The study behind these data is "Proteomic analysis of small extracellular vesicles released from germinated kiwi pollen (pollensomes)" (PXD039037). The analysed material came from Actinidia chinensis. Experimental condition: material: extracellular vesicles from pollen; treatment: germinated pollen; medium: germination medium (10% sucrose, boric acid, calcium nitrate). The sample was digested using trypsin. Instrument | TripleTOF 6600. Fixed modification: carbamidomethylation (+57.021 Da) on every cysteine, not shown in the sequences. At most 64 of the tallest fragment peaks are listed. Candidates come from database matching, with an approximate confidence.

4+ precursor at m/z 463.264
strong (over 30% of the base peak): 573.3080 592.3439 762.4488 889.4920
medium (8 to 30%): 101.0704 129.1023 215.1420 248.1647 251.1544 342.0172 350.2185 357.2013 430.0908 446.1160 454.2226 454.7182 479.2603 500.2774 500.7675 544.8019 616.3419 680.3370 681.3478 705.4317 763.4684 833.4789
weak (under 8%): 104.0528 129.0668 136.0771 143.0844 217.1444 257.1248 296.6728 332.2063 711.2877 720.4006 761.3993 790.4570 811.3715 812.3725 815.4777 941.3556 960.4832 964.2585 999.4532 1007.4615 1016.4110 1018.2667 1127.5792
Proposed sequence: LHVIELGAQPGRPSFTK [0.98]
PTMs: none; Theoretical neutral mass: 1849.0210 Da; Share of listed intensity explained: 68%; Bond coverage: 8 of 16; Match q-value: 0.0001
Fragment ions: y_2 = 248.1647, y_8 = 889.4920, y_10++ = 544.8019, y_11++ = 573.3080, b_2 = 251.1544, b_3 = 350.2185, b_5 = 592.3439, b_5++ = 296.6728, b_6 = 705.4317, b_7 = 762.4488, b_8 = 833.4789, y_1-H2O = 129.1023, y_9-H2O++ = 500.2774, y_9-NH3++ = 500.7675, y_11-H2O = 1127.5792, b_3-H2O = 332.2063, b_8-H2O = 815.4777, int(GA) = 129.0668, int(GAQ) = 257.1248, int(HVIE) = 479.2603, Imm-Q = 101.0704